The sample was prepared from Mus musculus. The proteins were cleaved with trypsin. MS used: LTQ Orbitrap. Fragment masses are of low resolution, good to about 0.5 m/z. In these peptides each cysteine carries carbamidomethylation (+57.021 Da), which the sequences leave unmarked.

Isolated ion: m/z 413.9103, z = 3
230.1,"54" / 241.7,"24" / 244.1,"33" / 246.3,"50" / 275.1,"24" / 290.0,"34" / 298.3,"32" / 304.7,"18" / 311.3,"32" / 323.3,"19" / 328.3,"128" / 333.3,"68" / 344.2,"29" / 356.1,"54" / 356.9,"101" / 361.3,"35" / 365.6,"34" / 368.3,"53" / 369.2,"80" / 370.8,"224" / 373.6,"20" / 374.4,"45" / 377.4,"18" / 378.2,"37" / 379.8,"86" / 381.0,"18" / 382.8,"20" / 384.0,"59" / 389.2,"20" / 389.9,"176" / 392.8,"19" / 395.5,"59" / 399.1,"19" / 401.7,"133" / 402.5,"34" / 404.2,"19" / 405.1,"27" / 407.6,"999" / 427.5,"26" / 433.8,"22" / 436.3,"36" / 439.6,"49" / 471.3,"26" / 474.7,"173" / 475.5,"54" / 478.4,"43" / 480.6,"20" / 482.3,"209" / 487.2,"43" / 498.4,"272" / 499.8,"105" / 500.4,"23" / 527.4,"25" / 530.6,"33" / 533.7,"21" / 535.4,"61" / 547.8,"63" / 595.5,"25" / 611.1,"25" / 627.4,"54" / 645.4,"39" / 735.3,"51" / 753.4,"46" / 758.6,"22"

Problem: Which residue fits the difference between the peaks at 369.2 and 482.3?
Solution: gap=113.1; residue=leucine or isoleucine (L/I); residue mass=113.1

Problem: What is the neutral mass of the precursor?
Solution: With 1.00728 as the proton mass, (m/z − 1.00728) × 3 = 1238.709 Da.

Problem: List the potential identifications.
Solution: HHVLGTIITDK[Label:13C(6)]
Match probability: 0.98

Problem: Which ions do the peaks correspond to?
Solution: 275.1 (b2) | 369.2 (y3) | 370.8 (b7-H2O++) | 379.8 (b7++) | 407.6 (parent-H2O+++) | 482.3 (y4) | 595.5 (y5) | 645.4 (b6) | 753.4 (y7) | 758.6 (b7)

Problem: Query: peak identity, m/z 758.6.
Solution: m/z 758.6 is due to b7, that is, the first 7 residues (HHVLGTI), charge 1+.